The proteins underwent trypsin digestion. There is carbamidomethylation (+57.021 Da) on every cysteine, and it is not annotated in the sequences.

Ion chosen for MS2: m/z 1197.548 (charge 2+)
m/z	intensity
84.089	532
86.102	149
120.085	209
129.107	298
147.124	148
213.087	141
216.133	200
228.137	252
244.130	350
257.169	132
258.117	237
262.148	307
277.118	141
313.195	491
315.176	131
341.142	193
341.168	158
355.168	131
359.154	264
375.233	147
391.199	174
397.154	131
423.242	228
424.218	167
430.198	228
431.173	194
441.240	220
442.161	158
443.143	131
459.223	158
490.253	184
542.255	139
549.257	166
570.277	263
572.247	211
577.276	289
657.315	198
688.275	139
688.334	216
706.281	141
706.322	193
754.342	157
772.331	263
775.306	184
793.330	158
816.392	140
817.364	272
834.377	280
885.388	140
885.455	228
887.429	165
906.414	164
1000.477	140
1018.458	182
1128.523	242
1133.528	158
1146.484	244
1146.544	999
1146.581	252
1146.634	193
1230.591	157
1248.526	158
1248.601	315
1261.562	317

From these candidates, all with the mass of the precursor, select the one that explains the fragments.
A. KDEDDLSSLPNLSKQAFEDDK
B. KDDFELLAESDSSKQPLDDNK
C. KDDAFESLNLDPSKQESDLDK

Selected: C, KDDAFESLNLDPSKQESDLDK.

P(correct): 99%
Fragment ions: [(216.133, "a2+"), (244.130, "b2+"), (262.148, "y2+"), (341.142, "b3-H2O+"), (359.154, "b3+"), (375.233, "y3+"), (430.198, "b4+"), (431.173, "internal SDLD"), (490.253, "y4+"), (577.276, "b5+"), (657.315, "internal PSKQES"), (688.275, "b6-H2O+"), (688.334, "y6-H2O+"), (706.322, "b6+"), (775.306, "b7-H2O+"), (793.330, "b7+"), (816.392, "y7-H2O+"), (817.364, "y7-NH3+"), (834.377, "y7+"), (906.414, "b8+"), (1018.458, "y18++"), (1128.523, "y10-H2O+"), (1133.528, "b10+"), (1146.581, "y10+"), (1230.591, "b11-H2O+"), (1248.601, "b11+"), (1261.562, "y11+")]